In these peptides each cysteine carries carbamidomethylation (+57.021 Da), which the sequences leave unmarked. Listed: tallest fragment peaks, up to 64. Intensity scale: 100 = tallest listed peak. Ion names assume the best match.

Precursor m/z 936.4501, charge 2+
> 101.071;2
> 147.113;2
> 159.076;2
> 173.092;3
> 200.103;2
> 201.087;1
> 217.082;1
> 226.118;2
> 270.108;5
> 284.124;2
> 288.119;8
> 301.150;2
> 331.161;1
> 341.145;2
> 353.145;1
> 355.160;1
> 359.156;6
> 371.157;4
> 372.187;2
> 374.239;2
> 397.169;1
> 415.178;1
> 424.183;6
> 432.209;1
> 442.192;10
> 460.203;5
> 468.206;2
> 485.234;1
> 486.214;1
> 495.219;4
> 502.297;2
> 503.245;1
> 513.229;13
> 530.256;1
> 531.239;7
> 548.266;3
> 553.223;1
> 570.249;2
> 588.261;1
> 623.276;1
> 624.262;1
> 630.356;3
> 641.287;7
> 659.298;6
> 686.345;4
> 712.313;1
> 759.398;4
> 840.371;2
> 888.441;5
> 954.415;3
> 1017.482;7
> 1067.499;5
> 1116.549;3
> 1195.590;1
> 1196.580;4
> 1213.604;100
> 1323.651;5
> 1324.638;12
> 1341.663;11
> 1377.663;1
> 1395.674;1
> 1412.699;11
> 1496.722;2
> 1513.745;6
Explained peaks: y1 +K = 147.11, y3 +NI = 374.24, y4 +Q = 502.30, y5 +Q = 630.36, y6 +E = 759.40, y7 +E = 888.44, y8 +E = 1017.48, y9 +V = 1116.55, y10 +P = 1213.60, y11 +Q = 1341.66, y12 +A = 1412.70, y13 +T = 1513.75, b2 +AS = 159.08, b3 +E = 288.12, b4 +A = 359.16, b5 +T = 460.20, b6 +A = 531.24, b7 +Q = 659.30, y10-H2O = 1195.59, y10-NH3 = 1196.58, y11-H2O = 1323.65, y11-NH3 = 1324.64, y12-NH3 = 1395.67, y13-NH3 = 1496.72, b3-H2O = 270.11, b4-H2O = 341.15, b5-H2O = 442.19, b6-H2O = 513.23, b7-H2O = 641.29, a4 = 331.16, a5 = 432.21, a6 = 503.25, internal AT = 173.09, internal AQ = 200.10, internal EA = 201.09, internal SE = 217.08, internal QP = 226.12, internal TAQ = 301.15, internal ATAQ = 372.19, internal PVEEEQ = 712.31, imm(Q) = 101.07
Peptide call: ASEATAQPVEEEQQNIK - 99%
Mods: none; Elemental formula: C77H126N22O32; Error: -2.8 ppm; Share of listed intensity explained: 85%; Neutral mass: 1870.886 Da; Order not fixed by the main ion series: A1-S2, N15-I16

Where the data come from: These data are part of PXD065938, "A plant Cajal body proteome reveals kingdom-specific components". organism=Nicotiana benthamiana. Experimental condition: material: leaf nuclear fractions and isolated Cajal bodies; extract: fluorescence-activated sorted nuclei and particles, crosslink reversed; method: label-free, Orbitrap Exploris 480, top20 HCD; pooled peak list. Protease: trypsin. Fragment m/z values are singly charged equivalents where a charge could be assigned, and as recorded otherwise.